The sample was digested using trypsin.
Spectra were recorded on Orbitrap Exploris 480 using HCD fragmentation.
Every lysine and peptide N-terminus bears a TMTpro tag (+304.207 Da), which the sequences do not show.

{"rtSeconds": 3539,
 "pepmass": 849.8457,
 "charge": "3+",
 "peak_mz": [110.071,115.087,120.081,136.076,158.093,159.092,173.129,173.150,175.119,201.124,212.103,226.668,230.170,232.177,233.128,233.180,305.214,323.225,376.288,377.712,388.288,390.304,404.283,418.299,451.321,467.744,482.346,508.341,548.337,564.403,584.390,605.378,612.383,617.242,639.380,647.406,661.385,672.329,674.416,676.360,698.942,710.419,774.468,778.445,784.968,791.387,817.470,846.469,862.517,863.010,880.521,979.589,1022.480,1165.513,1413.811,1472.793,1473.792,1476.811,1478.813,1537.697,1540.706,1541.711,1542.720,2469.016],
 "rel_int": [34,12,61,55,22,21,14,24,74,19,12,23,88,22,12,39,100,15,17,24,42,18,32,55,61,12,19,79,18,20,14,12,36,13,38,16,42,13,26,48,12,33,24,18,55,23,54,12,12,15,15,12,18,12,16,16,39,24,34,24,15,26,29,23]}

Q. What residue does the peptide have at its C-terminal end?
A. Lysine (K).

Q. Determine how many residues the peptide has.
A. 16 residues in total.

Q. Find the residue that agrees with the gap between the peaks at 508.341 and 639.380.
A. It works out to 131.039, which fits methionine (M) (residue mass 131.040).

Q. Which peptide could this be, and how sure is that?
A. IKLGFTQGDVGLAMGK 0.99

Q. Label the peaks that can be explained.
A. 120.081 (immonium F), 305.214 (intact tag), 390.304 (a1), 418.299 (b1), 451.321 (y1), 482.346 (b3 2+), 508.341 (y2), 584.390 (b5 2+), 639.380 (y3), 698.942 (b7 2+), 710.419 (y4), 784.968 (b9 2+), 863.010 (b11 2+), 880.521 (y6), 979.589 (y7)